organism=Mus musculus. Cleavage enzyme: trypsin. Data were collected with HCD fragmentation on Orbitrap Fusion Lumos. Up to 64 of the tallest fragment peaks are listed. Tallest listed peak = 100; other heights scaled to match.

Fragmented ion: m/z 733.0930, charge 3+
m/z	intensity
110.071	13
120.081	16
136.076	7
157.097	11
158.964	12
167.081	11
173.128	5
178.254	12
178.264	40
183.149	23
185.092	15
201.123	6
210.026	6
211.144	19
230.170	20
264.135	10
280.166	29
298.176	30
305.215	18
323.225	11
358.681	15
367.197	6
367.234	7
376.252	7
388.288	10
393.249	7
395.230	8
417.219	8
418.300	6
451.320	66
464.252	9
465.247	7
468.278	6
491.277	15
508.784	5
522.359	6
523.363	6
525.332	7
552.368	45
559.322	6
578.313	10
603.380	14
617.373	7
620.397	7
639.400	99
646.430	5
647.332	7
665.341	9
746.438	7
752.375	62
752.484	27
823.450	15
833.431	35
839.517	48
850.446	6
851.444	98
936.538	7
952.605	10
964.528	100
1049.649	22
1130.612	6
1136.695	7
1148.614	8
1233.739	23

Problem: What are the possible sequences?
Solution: [+304.2071]-ADSSSVLPSPLSISTK[+304.2071]
Chance of being right: 99%

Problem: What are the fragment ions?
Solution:
451.32: y1
552.37: y2
639.40: y3
752.48: y4
839.52: y5
952.61: y6
1049.65: y7
525.33: y7(2+)
1136.70: y8
1233.74: y9
617.37: y9(2+)
376.25: b1
491.28: b2
578.31: b3
665.34: b4
752.38: b5
851.44: b6
964.53: b7
1148.61: b9
647.33: b4-H2O
833.43: b6-H2O
1130.61: b9-H2O
823.45: a6
936.54: a7
157.10: int PS-CO
167.08: int PS-H2O
173.13: int LS-CO
183.15: int LP-CO
185.09: int PS
201.12: int LS
211.14: int LP
280.17: int LPS-H2O
298.18: int LPS
395.23: int LPSP
305.22: cleaved tag

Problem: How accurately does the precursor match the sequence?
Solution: The deviation from the calculated m/z of 733.0906 is +3.3 ppm.